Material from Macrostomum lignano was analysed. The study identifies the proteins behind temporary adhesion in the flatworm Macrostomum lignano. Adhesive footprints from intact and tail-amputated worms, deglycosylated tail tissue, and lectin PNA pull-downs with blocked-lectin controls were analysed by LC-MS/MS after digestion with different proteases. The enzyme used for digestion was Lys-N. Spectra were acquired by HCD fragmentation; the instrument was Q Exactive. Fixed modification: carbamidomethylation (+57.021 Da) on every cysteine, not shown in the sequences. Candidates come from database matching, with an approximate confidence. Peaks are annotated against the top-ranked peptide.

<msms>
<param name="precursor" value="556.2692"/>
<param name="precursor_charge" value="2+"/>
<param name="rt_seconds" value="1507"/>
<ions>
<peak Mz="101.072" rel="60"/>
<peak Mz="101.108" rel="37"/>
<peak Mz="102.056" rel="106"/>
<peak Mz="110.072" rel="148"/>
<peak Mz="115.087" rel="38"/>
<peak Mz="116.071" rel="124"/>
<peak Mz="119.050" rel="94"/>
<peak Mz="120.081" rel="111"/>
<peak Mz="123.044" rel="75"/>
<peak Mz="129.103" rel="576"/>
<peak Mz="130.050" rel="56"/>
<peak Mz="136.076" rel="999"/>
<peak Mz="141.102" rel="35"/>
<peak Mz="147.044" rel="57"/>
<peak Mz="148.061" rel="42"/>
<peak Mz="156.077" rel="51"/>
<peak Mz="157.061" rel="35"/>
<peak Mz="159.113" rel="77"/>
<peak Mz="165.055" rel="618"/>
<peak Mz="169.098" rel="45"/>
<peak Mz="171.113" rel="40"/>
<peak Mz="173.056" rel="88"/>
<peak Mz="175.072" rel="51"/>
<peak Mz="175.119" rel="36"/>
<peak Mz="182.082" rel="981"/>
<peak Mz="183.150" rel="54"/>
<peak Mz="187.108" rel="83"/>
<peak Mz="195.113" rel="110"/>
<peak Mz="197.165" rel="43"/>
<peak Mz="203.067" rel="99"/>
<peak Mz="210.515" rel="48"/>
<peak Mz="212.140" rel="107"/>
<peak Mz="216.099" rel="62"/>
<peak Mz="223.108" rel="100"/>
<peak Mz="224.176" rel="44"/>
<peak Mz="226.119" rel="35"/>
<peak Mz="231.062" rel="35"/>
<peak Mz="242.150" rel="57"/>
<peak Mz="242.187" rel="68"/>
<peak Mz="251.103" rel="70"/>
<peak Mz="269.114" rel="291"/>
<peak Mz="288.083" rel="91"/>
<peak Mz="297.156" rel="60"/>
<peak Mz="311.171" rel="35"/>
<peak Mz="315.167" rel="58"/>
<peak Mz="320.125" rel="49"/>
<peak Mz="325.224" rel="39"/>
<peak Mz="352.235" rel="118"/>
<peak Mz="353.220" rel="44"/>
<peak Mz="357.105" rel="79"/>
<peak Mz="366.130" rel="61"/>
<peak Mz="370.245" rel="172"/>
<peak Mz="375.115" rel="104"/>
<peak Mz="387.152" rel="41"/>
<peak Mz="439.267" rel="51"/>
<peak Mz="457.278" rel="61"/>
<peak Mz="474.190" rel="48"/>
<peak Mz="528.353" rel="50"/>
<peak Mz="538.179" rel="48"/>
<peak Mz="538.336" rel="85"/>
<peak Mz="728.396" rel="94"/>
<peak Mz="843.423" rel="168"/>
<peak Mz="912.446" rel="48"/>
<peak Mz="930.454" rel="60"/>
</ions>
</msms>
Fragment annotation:
182.082 y(1) +Y
269.114 y(2) +S
242.187 b(2) +KL
370.245 b(3) +Q
457.278 b(4) +S
728.396 b(7) +VGD
843.423 b(8) +D
930.454 b(9) +S
251.103 y(2)-H2O
366.130 y(3)-H2O
538.179 y(5)-H2O
224.176 b(2)-H2O
352.235 b(3)-H2O
353.220 b(3)-NH3
439.267 b(4)-H2O
538.336 b(5)-H2O
912.446 b(9)-H2O
101.108 a(1)
159.113 int SV-CO
169.098 int SV-H2O
173.056 int GD
175.072 int DS-CO
187.108 int SV
203.067 int DS
216.099 int QS
231.062 int DD
242.150 int LQ
288.083 int GDD
297.156 int QSV-H2O
315.167 int QSV
375.115 int GDDS
387.152 int VGDD
101.072 imm(Q)
136.076 imm(Y)
What it could be:
* KLQSVGDDSY	99%
Precursor error: +4.1 ppm | Explained intensity: 60%